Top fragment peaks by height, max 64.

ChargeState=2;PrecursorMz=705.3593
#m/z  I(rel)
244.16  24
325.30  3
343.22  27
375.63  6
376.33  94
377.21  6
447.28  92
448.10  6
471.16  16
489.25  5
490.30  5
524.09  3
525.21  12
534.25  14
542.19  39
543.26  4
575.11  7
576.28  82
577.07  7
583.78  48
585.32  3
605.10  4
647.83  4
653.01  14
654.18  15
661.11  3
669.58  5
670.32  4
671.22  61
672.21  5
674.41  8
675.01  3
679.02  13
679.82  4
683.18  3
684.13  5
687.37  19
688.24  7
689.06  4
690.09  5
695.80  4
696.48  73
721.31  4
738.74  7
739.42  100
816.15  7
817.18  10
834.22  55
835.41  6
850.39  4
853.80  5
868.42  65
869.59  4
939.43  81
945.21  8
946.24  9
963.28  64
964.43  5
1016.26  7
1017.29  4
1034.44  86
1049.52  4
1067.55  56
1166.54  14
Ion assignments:
244.16 b2
343.22 b3
376.33 y1
377.21 y1 isotope
447.28 y2
448.10 y2 isotope
471.16 b4
525.21 b5-NH3
534.25 y7++
542.19 b5
543.26 b5 isotope
576.28 y3
583.78 y8++
647.83 y9++
654.18 b6-NH3
671.22 b6
672.21 b6 isotope
696.48 parent-H2O++
721.31 y4-H2O
739.42 y4
817.18 b7-NH3
834.22 b7
835.41 b7 isotope
850.39 y5-H2O
868.42 y5
869.59 y5 isotope
939.43 y6
946.24 b8-NH3
963.28 b8
964.43 b8 isotope
1034.44 b9
1049.52 y7-H2O
1067.55 y7
1166.54 y8
Best match: DQVQAEYEAK(tmt) 99%
Mods: a TMT 6/10/11-plex tag on K10
Elemental formula: C58[13C]4H97N14[15N]O22
Monoisotopic mass: 1408.7037 Da
Intensity explained: 87%
Bonds covered: 9 of 9
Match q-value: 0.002
From protein: Sorting nexin-30 (Snx30, Q8CE50)
Position in protein: 345-354

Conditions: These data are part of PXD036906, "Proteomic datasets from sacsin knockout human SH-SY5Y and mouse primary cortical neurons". Organism of origin: Mus musculus. The proteins underwent trypsin digestion. Fragmented by CID. The fragment scans are low resolution (about ±0.5 m/z).